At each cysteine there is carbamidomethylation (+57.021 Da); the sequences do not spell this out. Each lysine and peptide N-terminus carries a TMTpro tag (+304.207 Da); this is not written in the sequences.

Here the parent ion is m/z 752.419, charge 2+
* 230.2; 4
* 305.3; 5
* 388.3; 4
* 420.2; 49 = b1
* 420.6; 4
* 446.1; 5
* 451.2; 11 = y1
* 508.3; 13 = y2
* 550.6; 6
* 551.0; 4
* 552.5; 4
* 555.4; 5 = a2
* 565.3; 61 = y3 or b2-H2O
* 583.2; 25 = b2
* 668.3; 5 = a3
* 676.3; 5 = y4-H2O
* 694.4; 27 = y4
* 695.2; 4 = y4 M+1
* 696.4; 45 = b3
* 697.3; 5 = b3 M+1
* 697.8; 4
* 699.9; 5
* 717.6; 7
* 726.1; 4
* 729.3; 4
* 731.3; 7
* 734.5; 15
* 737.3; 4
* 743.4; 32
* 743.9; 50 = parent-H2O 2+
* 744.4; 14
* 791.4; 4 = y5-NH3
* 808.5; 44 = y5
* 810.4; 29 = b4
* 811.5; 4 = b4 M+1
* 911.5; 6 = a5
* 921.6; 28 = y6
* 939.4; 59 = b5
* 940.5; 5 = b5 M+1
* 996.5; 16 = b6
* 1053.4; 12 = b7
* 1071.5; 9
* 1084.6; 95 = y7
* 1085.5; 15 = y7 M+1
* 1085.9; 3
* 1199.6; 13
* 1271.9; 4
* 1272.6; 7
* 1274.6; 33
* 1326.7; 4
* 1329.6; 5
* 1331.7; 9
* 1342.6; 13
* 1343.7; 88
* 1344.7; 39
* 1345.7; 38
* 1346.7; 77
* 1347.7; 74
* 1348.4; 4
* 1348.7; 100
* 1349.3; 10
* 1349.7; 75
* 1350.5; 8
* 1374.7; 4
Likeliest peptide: DYLNEGGK, 99%
PTMs: only the fixed ones
Calculated mass: 1502.8226 Da
Explained intensity: 45%
Bonds covered: 7 of 7
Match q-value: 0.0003
Protein match: Zinc carboxypeptidase (KY5_1872c, A0A291Q522)
Location: 634-641
Organism: Streptomyces formicae

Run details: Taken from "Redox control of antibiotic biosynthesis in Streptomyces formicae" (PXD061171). The sample comes from Streptomyces formicae. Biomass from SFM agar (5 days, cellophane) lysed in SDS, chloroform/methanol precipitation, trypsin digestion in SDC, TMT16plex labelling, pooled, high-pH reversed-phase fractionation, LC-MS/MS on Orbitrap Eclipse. Conditions of this sample: material: whole-cell biomass; medium: SFM agar; time: 5 days growth. The enzyme used for digestion was trypsin. MS2 spectra: CID, acquired on Orbitrap Eclipse. MS2 resolution: low (0.5 m/z tolerance).